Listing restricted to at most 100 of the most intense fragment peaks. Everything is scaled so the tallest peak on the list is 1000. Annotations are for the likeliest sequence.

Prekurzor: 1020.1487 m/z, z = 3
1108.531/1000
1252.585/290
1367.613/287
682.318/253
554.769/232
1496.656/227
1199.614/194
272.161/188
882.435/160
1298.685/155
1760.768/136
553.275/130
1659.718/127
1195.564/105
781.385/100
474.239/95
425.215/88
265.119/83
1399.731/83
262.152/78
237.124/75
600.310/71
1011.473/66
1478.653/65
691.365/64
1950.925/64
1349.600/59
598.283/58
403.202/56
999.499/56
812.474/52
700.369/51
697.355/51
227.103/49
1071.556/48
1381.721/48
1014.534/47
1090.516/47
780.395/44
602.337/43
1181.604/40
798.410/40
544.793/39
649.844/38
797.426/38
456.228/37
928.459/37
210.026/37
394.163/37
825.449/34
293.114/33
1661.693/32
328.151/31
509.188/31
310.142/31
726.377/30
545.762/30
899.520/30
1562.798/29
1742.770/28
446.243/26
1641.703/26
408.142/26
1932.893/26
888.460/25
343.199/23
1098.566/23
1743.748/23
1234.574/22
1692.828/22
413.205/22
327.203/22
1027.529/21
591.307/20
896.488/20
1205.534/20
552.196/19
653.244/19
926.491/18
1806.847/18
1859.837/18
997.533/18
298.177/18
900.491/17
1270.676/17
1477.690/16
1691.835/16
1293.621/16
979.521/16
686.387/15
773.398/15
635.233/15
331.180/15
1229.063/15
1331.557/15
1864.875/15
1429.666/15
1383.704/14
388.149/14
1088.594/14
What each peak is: [(262.152, "y2 +SR"), (425.215, "y3 +Y"), (553.275, "y4 +Q"), (682.318, "y5 +E"), (781.385, "y6 +V"), (882.435, "y7 +T"), (1011.473, "y8 +E"), (1108.531, "y9 +P"), (554.769, "y9(2+)"), (1195.564, "y10 +S"), (598.283, "y10(2+)"), (1252.585, "y11 +G"), (1367.613, "y12 +D"), (1496.656, "y13 +E"), (1659.718, "y14 +Y"), (1760.768, "y15 +T"), (1859.837, "y16 +V"), (1229.063, "y22(2+)"), (1429.666, "y26(2+)"), (272.161, "b3 +SLA"), (403.202, "b4 +M"), (474.239, "b5 +A"), (602.337, "b6 +K"), (812.474, "b8 +PL"), (1014.534, "b10 +SD"), (1071.556, "b11 +G"), (1199.614, "b12 +Q"), (600.310, "b12(2+)"), (1298.685, "b13 +V"), (649.844, "b13(2+)"), (1399.731, "b14 +T"), (700.369, "b14(2+)"), (1562.798, "b15 +Y"), (1691.835, "b16 +E"), (1950.925, "b19 +DGS"), (1090.516, "y9-H2O"), (545.762, "y9-H2O(2+)"), (1234.574, "y11-H2O"), (1349.600, "y12-H2O"), (1478.653, "y13-H2O"), (1641.703, "y14-H2O"), (1742.770, "y15-H2O"), (1743.748, "y15-NH3"), (1477.690, "y27-NH3(2+)"), (456.228, "b5-H2O"), (1181.604, "b12-H2O"), (591.307, "b12-H2O(2+)"), (1381.721, "b14-H2O"), (691.365, "b14-H2O(2+)"), (1932.893, "b19-H2O"), (446.243, "a5"), (227.103, "int. PE"), (237.124, "int. TY-CO"), (265.119, "int. TY"), (293.114, "int. YE"), (298.177, "int. PLS"), (310.142, "int. PET-H2O"), (328.151, "int. PET"), (331.180, "int. MAK"), (388.149, "int. SDGQ"), (394.163, "int. TYE"), (408.142, "int. YED"), (413.205, "int. PLSD"), (509.188, "int. TYED"), (1692.828, "b16 isotope")]
Sequence: SLAMAKPLSDGQVTYEDGSPETVEQYSR [almost certain]
PTMs: none
Calculated monoisotopic mass: 3057.4237 Da
Intensity explained: 87%
Bond coverage: 23 of 27
Observed mass: 3057.424 Da
Order taken from the database: S1-L2, P7-L8, S9-D10, S27-R28

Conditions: Digest: trypsin. For these measurements the instrument was Q Exactive.